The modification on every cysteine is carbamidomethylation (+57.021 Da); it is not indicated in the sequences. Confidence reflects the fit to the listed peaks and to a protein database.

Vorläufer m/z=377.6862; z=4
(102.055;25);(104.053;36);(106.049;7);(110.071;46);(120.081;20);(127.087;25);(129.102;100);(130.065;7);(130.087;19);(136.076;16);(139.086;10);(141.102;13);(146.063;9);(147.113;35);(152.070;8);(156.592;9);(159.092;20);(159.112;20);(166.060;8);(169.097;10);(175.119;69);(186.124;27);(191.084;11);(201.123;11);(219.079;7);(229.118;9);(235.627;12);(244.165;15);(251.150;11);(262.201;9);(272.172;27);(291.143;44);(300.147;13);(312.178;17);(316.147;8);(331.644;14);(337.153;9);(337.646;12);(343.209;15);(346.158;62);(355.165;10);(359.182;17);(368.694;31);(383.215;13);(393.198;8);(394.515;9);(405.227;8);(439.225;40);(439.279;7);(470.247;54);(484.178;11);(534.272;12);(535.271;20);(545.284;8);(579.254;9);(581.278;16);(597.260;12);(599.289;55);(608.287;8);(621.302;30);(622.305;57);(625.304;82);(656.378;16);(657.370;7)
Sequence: NVIHGSDSVESAHR, 0.99
Mods: none
Formula: C61H98N22O23
Calculated mass: 1506.7175 Da
Precursor error: -1.2 ppm
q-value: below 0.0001
Neutral mass: 1506.716 Da
Ion assignments:
102.055,imm E
110.071,imm H
156.592,y2 2+
175.119,y1
186.124,a2
235.627,y4 2+
291.143,y5-H2O 2+
300.147,y5 2+
312.178,y2
316.147,internal SVE
383.215,y3
393.198,y7 2+
394.515,y11 3+
470.247,y4
581.278,y5-H2O
599.289,y5

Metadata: Sampled organism(s): Mus musculus. Sample details: genotype: wild type; material: heart; extract: integral membrane fraction (carbonate-extracted); time: adult. Proteolysis: trypsin.